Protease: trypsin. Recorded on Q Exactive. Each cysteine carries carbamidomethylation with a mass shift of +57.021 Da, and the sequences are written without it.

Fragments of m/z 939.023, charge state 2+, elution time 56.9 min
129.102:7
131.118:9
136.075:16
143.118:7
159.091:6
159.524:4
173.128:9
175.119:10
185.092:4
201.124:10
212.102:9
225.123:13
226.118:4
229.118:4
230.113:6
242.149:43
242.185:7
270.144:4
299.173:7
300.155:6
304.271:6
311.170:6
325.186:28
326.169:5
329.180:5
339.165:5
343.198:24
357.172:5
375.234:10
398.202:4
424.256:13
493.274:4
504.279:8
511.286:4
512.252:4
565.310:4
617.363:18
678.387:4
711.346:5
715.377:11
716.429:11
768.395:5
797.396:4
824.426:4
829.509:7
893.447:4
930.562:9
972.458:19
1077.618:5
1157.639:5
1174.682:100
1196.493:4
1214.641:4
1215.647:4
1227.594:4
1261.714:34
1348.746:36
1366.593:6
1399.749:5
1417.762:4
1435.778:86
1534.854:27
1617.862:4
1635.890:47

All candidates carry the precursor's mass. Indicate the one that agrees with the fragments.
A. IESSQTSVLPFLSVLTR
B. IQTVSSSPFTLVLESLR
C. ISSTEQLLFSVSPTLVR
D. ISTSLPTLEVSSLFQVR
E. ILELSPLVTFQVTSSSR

B

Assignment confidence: very strong
Peaks accounted for:
ion	m/z
y1 +R	175.119
y3 +SL	375.234
y4 +E	504.279
y5 +L	617.363
y6 +V	716.429
y7 +L	829.509
y8 +T	930.562
y9 +F	1077.618
y10 +P	1174.682
y11 +S	1261.714
y12 +S	1348.746
y13 +S	1435.778
y14 +V	1534.854
y15 +T	1635.890
b2 +IQ	242.149
b3 +T	343.198
y10-NH3	1157.639
y13-H2O	1417.762
y15-H2O	1617.862
b2-NH3	225.123
b3-H2O	325.186
b3-NH3	326.169
b4-H2O	424.256
b5-H2O	511.286
internal TV-CO	173.128
internal SP	185.092
internal TV	201.124
internal QT-H2O	212.102
internal QT	230.113
internal QTV-H2O	311.170
internal QTV	329.180